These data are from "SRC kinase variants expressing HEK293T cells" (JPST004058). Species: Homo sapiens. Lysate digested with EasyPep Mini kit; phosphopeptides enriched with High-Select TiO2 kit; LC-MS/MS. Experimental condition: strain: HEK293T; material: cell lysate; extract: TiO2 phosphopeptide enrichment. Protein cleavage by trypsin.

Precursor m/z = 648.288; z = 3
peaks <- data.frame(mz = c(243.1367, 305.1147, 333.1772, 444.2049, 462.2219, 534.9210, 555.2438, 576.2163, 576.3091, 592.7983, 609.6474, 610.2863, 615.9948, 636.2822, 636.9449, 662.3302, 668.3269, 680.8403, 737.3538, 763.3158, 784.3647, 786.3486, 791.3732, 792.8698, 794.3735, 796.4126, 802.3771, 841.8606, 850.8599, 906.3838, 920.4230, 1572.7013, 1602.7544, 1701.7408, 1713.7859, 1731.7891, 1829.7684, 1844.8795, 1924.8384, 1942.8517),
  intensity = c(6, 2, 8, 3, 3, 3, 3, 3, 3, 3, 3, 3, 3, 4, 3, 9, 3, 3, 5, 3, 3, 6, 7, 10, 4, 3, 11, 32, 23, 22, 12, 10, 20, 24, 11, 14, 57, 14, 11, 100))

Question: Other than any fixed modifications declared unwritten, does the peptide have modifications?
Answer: Yes, record phosphorylation on S5.

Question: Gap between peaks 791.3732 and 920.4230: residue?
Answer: The match is glutamate (E): gap 129.0498, residue mass 129.0426.

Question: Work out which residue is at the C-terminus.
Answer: It is lysine (K).

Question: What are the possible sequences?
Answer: IEENS[Phospho]LKEEESIEGEK
ID confidence: very high

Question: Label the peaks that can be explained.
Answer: y3 at 333.1772, y4 at 462.2219, y6 at 662.3302, y7 at 791.3732, y8 at 920.4230, y13++ at 786.3486, y14++ at 850.8599, y15 at 1829.7684, b2 at 243.1367, y4-H2O at 444.2049, y13-H3PO4++ at 737.3538, y14-H3PO4 at 1602.7544, y14-H2O++ at 841.8606, y15-H3PO4 at 1731.7891, y15-H2O++ at 906.3838, b5-H3PO4 at 555.2438, b6-H3PO4 at 668.3269, b7-H3PO4 at 796.4126, precursor at 1942.8517

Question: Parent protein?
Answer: Chromodomain-helicase-DNA-binding protein 4 (CHD4, Q14839), residues 1566 to 1581.